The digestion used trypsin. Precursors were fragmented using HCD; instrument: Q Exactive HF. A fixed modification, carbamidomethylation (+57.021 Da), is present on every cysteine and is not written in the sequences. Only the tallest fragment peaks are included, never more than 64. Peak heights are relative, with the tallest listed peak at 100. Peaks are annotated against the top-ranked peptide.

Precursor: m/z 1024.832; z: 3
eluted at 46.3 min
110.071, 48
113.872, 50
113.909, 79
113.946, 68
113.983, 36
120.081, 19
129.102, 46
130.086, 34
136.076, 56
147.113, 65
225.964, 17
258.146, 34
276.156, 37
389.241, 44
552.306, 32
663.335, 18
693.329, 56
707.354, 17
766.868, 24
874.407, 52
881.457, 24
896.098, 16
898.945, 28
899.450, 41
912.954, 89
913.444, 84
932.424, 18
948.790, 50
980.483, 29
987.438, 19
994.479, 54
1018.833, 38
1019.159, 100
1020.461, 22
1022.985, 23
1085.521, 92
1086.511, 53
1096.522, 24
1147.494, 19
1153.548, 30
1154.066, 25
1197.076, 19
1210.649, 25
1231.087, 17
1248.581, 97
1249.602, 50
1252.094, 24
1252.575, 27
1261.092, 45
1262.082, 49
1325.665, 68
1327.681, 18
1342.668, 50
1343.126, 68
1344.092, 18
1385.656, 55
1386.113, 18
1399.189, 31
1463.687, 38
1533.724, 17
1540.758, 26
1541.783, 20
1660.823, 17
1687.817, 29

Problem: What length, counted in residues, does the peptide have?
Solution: A total of 26 residues.

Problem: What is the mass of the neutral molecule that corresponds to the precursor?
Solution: 3071.474 Da, found by subtracting 1.00728 from the m/z and multiplying the difference by 3.

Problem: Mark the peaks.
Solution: y1 +K = 147.113; y2 +E = 276.156; y3 +L = 389.241; y4 +Y = 552.306; y9 = 1085.521; y10 +Y = 1248.581; y11 +H = 1385.656; y11++ = 693.329; y12++ +F = 766.868; y14++ +SQ = 874.407; y24+++ = 948.790; b11 = 1210.649; b12 +D = 1325.665; b12++ = 663.335; b14 +SQ = 1540.758; b15 +F = 1687.817; b16++ +H = 912.954; b17++ +Y = 994.479; b18++ +G = 1022.985; b19++ +F = 1096.522; b20++ +N = 1153.548; b21++ +S = 1197.076; b22++ +Q = 1261.092; b24++ +YL = 1399.189; b25++ +E = 1463.687; y1-H2O = 129.102; y1-NH3 = 130.086; y2-H2O = 258.146; y16-H2O++ = 987.438; b22-H2O++ = 1252.094; b22-NH3++ = 1252.575; prec-H2O+++ = 1018.833; prec-NH3+++ = 1019.159; imm(H) = 110.071; imm(F) = 120.081; imm(Y) = 136.076

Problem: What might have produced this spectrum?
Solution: IDQTRPVASLEDSQFHYGFNSQYLEK
How sure: secure, 99%
Runners-up: n/a